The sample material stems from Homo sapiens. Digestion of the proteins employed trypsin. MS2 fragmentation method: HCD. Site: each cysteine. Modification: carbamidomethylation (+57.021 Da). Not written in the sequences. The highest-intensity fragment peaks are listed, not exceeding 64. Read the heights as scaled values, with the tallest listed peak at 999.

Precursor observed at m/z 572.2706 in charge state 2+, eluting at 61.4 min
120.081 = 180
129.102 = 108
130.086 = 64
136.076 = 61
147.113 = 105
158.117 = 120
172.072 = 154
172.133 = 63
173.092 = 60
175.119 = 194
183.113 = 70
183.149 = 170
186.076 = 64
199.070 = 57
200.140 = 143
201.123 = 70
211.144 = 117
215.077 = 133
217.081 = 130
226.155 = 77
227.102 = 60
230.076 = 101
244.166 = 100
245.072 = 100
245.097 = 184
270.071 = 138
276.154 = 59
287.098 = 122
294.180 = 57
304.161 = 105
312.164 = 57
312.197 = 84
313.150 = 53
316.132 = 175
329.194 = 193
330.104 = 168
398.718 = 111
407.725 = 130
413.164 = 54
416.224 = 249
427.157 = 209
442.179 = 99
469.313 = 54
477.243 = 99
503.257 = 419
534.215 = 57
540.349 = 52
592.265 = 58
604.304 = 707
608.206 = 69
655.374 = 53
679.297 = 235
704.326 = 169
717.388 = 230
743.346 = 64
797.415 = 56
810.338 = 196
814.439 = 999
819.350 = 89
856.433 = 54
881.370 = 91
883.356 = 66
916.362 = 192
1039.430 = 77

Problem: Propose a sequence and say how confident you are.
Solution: (+43.01)-GNDPLTSSPGR
Probability correct: 99%

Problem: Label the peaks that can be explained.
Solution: 175.119 = y1+; 183.149 = internal-PL-CO; 211.144 = internal-PL; 215.077 = b2+; 230.076 = internal-ND; 312.164 = y3-NH3+; 329.194 = y3+; 330.104 = b3+; 398.718 = y8-H2O++; 407.725 = y8++; 416.224 = y4+; 427.157 = b4+; 503.257 = y5+; 604.304 = y6+; 717.388 = y7+; 797.415 = y8-NH3+; 814.439 = y8+

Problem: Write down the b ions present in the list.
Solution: b2, b3 and b4.

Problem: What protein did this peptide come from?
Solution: DNA replication licensing factor MCM2 (MCM2, P49736), residues 20 to 30.

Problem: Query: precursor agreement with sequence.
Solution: The calculated m/z comes out at 572.2731, for an error of -4.3 ppm.